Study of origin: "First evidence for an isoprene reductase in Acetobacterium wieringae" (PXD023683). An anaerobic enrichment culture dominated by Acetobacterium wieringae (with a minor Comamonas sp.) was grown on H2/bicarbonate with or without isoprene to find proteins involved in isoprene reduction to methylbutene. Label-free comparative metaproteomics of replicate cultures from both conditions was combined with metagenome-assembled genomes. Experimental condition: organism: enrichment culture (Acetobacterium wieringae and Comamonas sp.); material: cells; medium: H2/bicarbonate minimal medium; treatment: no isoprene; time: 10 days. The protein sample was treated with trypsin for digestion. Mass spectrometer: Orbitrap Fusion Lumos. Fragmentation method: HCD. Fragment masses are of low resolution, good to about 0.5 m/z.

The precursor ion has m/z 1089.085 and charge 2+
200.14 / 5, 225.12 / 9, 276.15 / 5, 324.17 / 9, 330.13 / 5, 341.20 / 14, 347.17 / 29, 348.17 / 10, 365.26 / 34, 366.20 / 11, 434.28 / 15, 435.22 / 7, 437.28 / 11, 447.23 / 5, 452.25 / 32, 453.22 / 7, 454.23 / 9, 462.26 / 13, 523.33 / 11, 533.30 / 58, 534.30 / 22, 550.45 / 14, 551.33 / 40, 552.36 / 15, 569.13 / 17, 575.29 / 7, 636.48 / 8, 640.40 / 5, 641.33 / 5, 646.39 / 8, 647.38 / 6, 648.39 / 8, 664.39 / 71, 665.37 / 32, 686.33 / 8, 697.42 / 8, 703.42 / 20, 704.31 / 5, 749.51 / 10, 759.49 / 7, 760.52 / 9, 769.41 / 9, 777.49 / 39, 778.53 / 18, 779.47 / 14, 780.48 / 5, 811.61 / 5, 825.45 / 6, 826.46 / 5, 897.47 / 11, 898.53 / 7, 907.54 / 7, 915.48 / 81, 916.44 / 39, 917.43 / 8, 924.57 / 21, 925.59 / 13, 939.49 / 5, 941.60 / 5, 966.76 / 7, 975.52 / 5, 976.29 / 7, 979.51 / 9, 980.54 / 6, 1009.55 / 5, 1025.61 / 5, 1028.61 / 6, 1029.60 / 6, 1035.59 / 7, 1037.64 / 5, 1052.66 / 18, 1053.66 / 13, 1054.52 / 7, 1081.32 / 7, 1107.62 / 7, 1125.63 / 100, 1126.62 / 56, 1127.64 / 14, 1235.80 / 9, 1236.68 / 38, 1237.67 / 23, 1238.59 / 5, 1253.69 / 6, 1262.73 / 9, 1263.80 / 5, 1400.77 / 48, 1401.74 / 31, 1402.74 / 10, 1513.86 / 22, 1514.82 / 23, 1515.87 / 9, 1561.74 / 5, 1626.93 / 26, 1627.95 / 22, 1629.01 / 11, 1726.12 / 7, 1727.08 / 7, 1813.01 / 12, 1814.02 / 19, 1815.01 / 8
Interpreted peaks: y2 +EK 276.15; y4 +DA 462.26; y5 +I 575.29; y6 +Q 703.42; y8 +PD 915.48; y9 +L 1028.61; y10 +P 1125.63; y11 +Q 1253.69; y12 +F 1400.77; y13 +I 1513.86; y14 +L 1626.93; y15 +V 1726.12; y16 +S 1813.01; y17 2+ +H 975.52; b3 +NIH 365.26; b4 +S 452.25; b5 +V 551.33; b6 +L 664.39; b7 +I 777.49; b8 +F 924.57; b9 +Q 1052.66; b11 +PL 1262.73; y3-NH3 330.13; y6-NH3 686.33; y8-H2O 897.47; y10-H2O 1107.62; y11-NH3 1236.68; b4-H2O 434.28; b5-H2O 533.30; b6-H2O 646.39; b7-H2O 759.49; b7-NH3 760.52; b8-NH3 907.54; b9-NH3 1035.59; b16-NH3 1814.02; a2 200.14; a5 523.33; a6 636.48; a7 749.51; y3 or b3-H2O 347.17; b3 isotope 366.20; b4 isotope 453.22; b5 isotope 552.36; b6 isotope 665.37; y6 isotope 704.31; b7 isotope 778.53; y8 isotope 916.44; b8 isotope 925.59; b9 isotope 1053.66; y10 isotope 1126.62; y11-NH3 isotope 1237.67; b11 isotope 1263.80; y12 isotope 1401.74; y13 isotope 1514.82; y14 isotope 1627.95; y15 isotope 1727.08; b16-NH3 isotope 1815.01
Call: NIHSVLIFQPLPDQIDAEK (0.99)
Mods: none
Theoretical neutral mass: 2176.1528 Da
Share of listed intensity explained: 77%
Backbone bonds with an ion: 14 of 18
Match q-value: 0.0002
Residues the ladder does not order: N1-I2, P12-D13, D16-A17, E18-K19